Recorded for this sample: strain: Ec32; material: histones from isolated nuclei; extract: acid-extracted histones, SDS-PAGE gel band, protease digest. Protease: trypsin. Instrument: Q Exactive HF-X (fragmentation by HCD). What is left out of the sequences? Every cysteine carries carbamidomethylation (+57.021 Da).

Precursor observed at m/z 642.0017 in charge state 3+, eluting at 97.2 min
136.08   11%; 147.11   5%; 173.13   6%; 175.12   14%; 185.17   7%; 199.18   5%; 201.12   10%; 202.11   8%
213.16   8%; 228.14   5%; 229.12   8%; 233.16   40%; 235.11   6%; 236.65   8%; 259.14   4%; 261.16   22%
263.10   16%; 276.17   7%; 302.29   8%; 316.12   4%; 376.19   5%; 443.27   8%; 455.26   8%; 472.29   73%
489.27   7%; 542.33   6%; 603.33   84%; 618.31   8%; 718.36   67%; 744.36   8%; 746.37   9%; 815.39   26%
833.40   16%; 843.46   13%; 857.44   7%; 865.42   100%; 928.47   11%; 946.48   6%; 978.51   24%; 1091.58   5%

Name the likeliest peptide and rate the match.
FIVEEGASLIFDMPVTR
Assignment confidence: near certain, 99%

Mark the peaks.
int(SL-CO) 173.13
y1 175.12
int(IV-CO) 185.17
int(SL) 201.12
int(IV) 213.16
y4-NH3^2 228.14
int(VE) 229.12
a2 233.16
int(FD-CO) 235.11
y4^2 236.65
y2-NH3 259.14
b2 261.16
int(FD) 263.10
y2 276.17
int(EEG) 316.12
int(IFD) 376.19
y4-NH3 455.26
y4 472.29
b4 489.27
y5 603.33
b5 618.31
y6 718.36
b7 746.37
b8-H2O 815.39
b8 833.40
y7 865.42
b9-H2O 928.47
b9 946.48
y8 978.51

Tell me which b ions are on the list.
b2, b4, b5, b7, b8 and b9.